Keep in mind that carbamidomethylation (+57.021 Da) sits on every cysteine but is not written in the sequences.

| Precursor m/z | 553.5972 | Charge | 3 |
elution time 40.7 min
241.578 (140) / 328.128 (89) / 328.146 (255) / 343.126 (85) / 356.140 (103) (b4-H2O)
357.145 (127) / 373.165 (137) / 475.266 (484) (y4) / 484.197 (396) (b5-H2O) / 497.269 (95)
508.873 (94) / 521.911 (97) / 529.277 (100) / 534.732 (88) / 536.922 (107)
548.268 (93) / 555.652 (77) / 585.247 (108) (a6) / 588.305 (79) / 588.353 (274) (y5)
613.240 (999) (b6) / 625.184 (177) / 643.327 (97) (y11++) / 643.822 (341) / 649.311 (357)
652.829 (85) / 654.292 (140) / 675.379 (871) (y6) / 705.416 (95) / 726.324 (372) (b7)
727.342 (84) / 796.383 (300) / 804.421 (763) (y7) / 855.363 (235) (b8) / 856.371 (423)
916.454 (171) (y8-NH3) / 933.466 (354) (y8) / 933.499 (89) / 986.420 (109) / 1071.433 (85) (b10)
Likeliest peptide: QGGMQE(-h2o)LEESLGDRK
Reliability: likely, 80%
Runners-up: anything else - long shot, 20%
Measured neutral mass: 1657.770 Da

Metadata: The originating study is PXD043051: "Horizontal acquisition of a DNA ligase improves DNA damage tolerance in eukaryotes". Source species: Adineta vaga. Sample details: material: whole animal soluble protein extract. Digest: trypsin. Measurements were performed with timsTOF Pro as the instrument.